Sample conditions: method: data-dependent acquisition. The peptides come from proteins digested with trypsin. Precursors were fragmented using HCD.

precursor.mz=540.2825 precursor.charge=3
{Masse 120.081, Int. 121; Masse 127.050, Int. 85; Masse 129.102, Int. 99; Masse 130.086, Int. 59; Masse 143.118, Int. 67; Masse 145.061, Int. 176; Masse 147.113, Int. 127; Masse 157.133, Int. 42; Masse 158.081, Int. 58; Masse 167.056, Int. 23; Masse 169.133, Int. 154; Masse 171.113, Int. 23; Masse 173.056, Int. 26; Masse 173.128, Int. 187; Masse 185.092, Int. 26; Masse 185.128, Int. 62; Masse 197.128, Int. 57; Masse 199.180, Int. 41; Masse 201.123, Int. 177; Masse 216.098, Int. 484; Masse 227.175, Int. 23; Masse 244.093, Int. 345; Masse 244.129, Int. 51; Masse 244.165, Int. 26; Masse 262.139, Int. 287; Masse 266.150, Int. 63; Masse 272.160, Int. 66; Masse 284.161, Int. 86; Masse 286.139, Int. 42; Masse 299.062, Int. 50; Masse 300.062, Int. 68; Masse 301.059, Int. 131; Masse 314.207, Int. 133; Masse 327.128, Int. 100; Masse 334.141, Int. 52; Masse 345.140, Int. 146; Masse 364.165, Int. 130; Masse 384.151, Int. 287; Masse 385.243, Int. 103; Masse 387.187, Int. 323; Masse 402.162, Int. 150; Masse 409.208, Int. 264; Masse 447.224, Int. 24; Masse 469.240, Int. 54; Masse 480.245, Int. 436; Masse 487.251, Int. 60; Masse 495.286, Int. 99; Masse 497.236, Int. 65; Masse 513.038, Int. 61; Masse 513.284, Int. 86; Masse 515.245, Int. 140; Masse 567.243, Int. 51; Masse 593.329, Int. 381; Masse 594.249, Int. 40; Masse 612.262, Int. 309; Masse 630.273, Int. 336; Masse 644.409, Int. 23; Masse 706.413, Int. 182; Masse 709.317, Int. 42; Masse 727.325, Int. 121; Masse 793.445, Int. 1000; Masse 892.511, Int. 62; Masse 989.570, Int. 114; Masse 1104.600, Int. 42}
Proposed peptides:
1. [+57.0215]-DATGIDPVSLIAFDK, moderate
2. D[+57.0215]ATGIDPVSLIAFDK, very low
Measured neutral mass: 1617.826 Da
Assigned peaks (top candidate): 120.081 is immonium F; 129.102 is y1-H2O; 130.086 is y1-NH3; 143.118 is int GI-CO; 145.061 is a1; 147.113 is y1; 157.133 is int IA-CO; 169.133 is int PV-CO; 171.113 is int GI; 173.056 is b1; 173.128 is int SL-CO; 185.128 is int IA; 197.128 is int PV; 199.180 is int LI-CO; 201.123 is int SL; 216.098 is a2; 227.175 is int LI; 244.093 is b2; 244.129 is y2-H2O; 262.139 is y2; 266.150 is int PVS-H2O; 272.160 is int TGI; 284.161 is int PVS; 286.139 is int GID; 314.207 is int SLI; 327.128 is b3-H2O; 334.141 is int AFD; 345.140 is b3; 384.151 is b4-H2O; 385.243 is int SLIA; 387.187 is int TGID; 402.162 is b4; 409.208 is y3; 447.224 is int IAFD; 480.245 is y4; 487.251 is a5; 495.286 is y9²⁺; 497.236 is b5-H2O; 515.245 is b5; 593.329 is y5; 612.262 is b6-H2O; 630.273 is b6; 706.413 is y6; 709.317 is b7-H2O; 727.325 is b7; 793.445 is y7; 892.511 is y8; 989.570 is y9; 1104.600 is y10